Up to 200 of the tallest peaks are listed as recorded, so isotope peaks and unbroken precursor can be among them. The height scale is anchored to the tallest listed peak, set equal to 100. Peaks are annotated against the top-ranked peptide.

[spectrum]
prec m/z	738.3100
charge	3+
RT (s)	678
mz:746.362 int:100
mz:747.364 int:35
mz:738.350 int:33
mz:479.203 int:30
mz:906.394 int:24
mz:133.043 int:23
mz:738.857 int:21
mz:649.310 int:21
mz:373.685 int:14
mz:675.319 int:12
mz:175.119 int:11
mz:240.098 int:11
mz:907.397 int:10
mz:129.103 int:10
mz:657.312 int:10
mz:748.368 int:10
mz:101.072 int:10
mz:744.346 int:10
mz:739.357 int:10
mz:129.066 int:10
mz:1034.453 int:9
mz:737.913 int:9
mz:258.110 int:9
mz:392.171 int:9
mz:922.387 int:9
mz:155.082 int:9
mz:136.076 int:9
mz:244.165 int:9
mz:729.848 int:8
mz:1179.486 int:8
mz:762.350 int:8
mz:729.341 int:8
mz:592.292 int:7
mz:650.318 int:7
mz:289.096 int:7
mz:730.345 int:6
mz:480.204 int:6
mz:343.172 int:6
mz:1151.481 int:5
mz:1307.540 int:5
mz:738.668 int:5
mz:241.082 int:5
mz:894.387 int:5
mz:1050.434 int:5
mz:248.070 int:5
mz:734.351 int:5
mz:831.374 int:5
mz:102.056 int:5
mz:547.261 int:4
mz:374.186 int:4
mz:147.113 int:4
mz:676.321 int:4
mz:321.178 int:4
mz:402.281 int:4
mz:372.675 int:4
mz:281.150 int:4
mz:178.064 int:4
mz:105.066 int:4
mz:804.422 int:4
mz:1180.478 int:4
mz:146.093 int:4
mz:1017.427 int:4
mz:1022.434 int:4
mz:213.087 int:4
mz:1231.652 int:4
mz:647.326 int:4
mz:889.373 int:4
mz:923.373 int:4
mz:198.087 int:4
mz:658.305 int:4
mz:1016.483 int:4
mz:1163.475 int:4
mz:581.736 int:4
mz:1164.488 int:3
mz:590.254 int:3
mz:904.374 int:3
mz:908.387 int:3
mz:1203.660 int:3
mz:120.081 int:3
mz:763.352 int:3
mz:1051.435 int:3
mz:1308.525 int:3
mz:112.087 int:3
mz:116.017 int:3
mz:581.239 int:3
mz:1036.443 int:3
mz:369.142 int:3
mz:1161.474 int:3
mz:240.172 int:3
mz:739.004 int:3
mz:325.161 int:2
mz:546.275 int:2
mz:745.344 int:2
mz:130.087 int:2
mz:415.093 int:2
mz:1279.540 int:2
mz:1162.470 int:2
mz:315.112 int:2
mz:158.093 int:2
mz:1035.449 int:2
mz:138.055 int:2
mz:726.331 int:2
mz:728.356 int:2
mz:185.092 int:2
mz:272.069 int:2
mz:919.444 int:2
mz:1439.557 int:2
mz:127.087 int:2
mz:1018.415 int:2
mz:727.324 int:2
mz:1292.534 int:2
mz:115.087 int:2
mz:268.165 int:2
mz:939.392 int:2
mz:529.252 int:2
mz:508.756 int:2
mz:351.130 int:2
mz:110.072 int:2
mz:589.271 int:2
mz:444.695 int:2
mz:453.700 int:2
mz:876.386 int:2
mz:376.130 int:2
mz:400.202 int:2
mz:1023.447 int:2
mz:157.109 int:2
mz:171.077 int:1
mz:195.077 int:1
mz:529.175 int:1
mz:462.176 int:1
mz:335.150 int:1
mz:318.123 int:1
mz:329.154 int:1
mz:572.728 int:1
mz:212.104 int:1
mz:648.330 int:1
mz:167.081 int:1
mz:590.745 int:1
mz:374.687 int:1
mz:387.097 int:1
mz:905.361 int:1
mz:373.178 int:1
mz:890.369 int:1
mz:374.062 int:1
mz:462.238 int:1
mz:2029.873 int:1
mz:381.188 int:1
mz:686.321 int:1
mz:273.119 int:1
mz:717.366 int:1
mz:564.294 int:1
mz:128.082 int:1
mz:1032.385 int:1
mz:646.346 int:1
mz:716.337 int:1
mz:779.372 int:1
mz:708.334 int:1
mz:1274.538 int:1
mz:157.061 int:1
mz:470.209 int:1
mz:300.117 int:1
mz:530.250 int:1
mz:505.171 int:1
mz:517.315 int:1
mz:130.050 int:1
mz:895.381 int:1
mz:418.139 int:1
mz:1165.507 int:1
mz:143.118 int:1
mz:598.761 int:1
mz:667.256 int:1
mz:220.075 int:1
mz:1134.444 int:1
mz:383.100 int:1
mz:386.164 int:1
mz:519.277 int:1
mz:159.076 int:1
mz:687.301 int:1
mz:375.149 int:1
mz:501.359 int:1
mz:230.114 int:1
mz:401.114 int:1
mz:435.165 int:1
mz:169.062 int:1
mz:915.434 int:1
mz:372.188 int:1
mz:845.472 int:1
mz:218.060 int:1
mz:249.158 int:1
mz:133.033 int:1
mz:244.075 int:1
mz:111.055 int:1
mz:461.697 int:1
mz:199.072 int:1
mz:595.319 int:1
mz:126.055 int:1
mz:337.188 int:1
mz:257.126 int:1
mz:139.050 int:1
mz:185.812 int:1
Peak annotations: 101.07 = imm. Q, 102.06 = a1, 112.09 = imm. R-NH3, 120.08 = imm. F, 127.09 = internal PG-CO, 133.04 = imm. C(cam), 155.08 = internal PG, 157.11 = y1-H2O, 158.09 = y1-NH3, 159.08 = a2, 169.06 = b2-H2O, 175.12 = y1, 218.06 = internal GC(+57.02), 220.08 = internal SC(+57.02)-CO, 230.11 = internal QE-CO, 240.10 = internal QE-H2O, 248.07 = internal SC(+57.02), 258.11 = internal QE, 268.17 = internal PGI, 273.12 = internal GQS, 289.10 = internal C(+57.02)Q, 315.11 = internal C(+57.02)PG, 318.12 = y2-NH3, 325.16 = y6^2, 335.15 = y2, 343.17 = b3, 372.68 = b7-H2O^2, 373.18 = b7-H2O^2 13C, 373.69 = y7^2, 374.19 = y7^2 13C, 374.69 = y7^2 13C2, 375.15 = y3-NH3, 376.13 = internal QSC(+57.02), 392.17 = y3, 418.14 = internal C(+57.02)QE, 444.70 = y8-H2O^2, 453.70 = y8^2, 461.70 = b8^2, 462.18 = y4-NH3, 479.20 = y4, 480.20 = y4 13C, 505.17 = internal SC(+57.02)QE, 529.25 = b5-H2O, 530.25 = b5-H2O 13C, 547.26 = b5, 581.24 = b10-H2O^2, 581.74 = b10-NH3^2, 590.25 = b10^2, 592.29 = y5, 647.33 = a6, 648.33 = a6 13C, 649.31 = y6, 650.32 = y6 13C, 657.31 = b6-H2O, 675.32 = b6, 676.32 = b6 13C, 728.36 = y7-H2O, 729.34 = y7-NH3, 730.35 = y7-NH3 13C, 744.35 = b7-H2O, 745.34 = b7-H2O 13C, 746.36 = y7, 747.36 = y7 13C, 748.37 = y7 13C2, 762.35 = b7, 763.35 = b7 13C, 889.37 = y8-NH3, 890.37 = y8-NH3 13C, 894.39 = a8, 904.37 = b8-H2O, 905.36 = b8-NH3, 906.39 = y8, 907.40 = y8 13C, 922.39 = b8, 1017.43 = y9-NH3, 1034.45 = y9, 1035.45 = y9 13C, 1050.43 = b9, 1051.44 = b9 13C, 1161.47 = b10-H2O, 1162.47 = b10-H2O 13C, 1179.49 = b10, 1274.54 = y11-NH3, 1307.54 = b11
Ranked matches:
- EGRFGQSC(+57.02)QEQC(+57.02)PGISGC(+57.02)R, probability 0.90
Formula: C86H137N31O32S3
Monoisotopic mass: 2211.9208 Da
Intensity explained: 63%
Taxon: Homo sapiens
Measured neutral mass: 2211.908 Da

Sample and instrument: The sample is from Homo sapiens. Conditions of this sample: strain: HUVEC (primary human umbilical vein endothelial cells); treatment: untreated; method: shotgun LC-MS/MS, Q Exactive. Cleaved with trypsin. The fragments were produced by HCD.